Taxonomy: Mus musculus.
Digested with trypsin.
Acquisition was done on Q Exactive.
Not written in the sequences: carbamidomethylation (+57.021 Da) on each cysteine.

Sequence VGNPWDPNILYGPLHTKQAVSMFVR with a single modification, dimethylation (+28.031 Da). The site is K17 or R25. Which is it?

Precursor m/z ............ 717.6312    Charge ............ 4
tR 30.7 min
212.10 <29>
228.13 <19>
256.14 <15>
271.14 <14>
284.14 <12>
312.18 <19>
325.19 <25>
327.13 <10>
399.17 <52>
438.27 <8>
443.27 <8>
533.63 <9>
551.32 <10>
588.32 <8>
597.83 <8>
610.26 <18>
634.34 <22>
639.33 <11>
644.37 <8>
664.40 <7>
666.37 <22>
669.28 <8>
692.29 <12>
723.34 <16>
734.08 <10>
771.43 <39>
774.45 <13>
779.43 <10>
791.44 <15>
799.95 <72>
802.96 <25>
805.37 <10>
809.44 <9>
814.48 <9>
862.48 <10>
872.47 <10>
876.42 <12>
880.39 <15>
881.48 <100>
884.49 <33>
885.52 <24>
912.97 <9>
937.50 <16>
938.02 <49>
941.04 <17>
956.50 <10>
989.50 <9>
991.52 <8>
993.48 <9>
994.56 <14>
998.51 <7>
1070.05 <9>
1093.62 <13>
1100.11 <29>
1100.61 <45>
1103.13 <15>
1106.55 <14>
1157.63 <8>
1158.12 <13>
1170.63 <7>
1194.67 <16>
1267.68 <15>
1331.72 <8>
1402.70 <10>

Answer: K17 (VGNPWDPNILYGPLHTK(+28.03)QAVSMFVR). The signal assigned to y5 at 639.33, y7 at 809.44 and y8 at 937.50 is compatible with K17 and not with R25.

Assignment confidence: probable, 90%
Fragment matches: [(212.10, "internal NP"), (228.13, "internal NI"), (256.14, "internal PW-CO"), (271.14, "b3"), (284.14, "internal PW"), (325.19, "internal PNI"), (327.13, "internal DPN"), (399.17, "internal PWD"), (438.27, "internal PNIL"), (533.63, "y14³⁺"), (597.83, "y10²⁺"), (610.26, "internal PWDPN"), (639.33, "y5"), (666.37, "y11²⁺"), (771.43, "y13²⁺"), (799.95, "y14²⁺"), (809.44, "y7"), (872.47, "y15-H2O²⁺"), (880.39, "b8"), (881.48, "y15²⁺"), (937.50, "y8"), (938.02, "y16²⁺"), (956.50, "precursor³⁺"), (993.48, "b9"), (994.56, "y17²⁺"), (1093.62, "y9"), (1100.11, "y19²⁺"), (1100.61, "y19²⁺ 13C"), (1157.63, "y20²⁺"), (1158.12, "y20²⁺ 13C"), (1194.67, "y10"), (1331.72, "y11")]